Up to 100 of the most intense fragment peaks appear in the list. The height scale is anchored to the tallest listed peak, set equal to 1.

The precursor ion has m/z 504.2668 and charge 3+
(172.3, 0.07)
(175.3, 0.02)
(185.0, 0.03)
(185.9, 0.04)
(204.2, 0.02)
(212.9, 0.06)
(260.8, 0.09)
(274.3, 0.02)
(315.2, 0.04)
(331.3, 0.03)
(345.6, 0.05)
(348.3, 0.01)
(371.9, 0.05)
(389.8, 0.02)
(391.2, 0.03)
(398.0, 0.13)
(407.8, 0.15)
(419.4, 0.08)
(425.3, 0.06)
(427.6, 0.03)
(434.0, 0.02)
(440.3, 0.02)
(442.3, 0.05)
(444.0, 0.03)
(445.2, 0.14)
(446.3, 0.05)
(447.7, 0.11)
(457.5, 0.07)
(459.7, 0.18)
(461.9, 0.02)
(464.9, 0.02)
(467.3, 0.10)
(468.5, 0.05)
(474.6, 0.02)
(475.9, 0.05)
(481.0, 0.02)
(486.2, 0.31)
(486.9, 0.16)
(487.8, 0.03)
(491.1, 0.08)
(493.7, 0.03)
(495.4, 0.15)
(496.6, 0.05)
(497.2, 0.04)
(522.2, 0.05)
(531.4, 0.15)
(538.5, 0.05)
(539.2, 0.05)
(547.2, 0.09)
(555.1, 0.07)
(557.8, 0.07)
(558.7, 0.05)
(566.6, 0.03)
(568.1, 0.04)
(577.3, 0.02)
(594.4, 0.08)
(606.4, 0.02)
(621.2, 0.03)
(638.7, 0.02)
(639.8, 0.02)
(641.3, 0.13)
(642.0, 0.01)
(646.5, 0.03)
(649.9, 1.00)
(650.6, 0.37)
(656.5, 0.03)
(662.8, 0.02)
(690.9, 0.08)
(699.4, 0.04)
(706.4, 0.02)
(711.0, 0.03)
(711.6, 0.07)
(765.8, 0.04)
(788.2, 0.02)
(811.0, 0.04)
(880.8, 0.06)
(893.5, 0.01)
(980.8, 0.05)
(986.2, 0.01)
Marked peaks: 547.2 -> y4; 690.9 -> y6; 495.4 -> y9^2+; 260.8 -> b2; 407.8 -> b3; 649.9 -> b5; 486.9 -> y9-17^2+ or y9-18^2+
Sequence: MEFLEIGGSKPFR, 90%
Theoretical neutral mass: 1509.7650 Da
Error: +9.0 ppm
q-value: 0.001
Protein: ADP-ribosylation factor-like protein 9 (ARL9, Q6T311)
Taxon: Homo sapiens
Observed mass: 1509.779 Da

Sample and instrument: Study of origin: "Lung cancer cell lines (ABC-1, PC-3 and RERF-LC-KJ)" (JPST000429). The biological material was derived from Homo sapiens. The sample: strain: ABC-1; material: cells; health: lung adenocarcinoma. The peptides result from digestion with trypsin. MS2 spectra: CID, acquired on LTQ Orbitrap. Fragment tolerance: 0.5 m/z.